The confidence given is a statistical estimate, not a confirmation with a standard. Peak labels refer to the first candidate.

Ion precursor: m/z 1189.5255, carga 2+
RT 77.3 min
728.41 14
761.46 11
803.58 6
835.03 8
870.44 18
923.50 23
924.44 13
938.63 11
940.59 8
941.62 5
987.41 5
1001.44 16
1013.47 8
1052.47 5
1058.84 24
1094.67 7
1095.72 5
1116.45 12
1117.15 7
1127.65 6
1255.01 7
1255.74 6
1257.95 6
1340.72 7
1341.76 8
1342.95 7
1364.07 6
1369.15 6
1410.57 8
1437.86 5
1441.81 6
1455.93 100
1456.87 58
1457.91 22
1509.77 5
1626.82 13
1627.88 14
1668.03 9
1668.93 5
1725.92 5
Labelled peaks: y8 923.50 | y14 1626.82 | y15 1725.92 | b9 938.63 | b10 1094.67 | b12 1340.72 | b13 1455.93 | b13++ 728.41 | b15 1668.03 | b18++ 1001.44 | b19++ 1058.84 | b20++ 1116.45 | b13-H2O 1437.86 | y8 M+1 924.44 | b10 M+1 1095.72 | b13 M+1 1456.87 | y14 M+1 1627.88 | b15 M+1 1668.93
Peptide: TVEGEHVGERVFDPDAVYDDE (confidence 0.99)
Modifications: none; Mass error: +0.8 ppm; Backbone bonds with an ion: 10 of 20; Source protein: Phosphoribosyl-AMP cyclohydrolase (hisI, A0A8T5BZA1); Organism: Haloferax volcanii; Neutral mass: 2377.036 Da

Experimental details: Material from Haloferax volcanii was analysed. enzyme=trypsin. Instrument and fragmentation method: LTQ Orbitrap Velos, CID. Fragment tolerance: 0.5 m/z.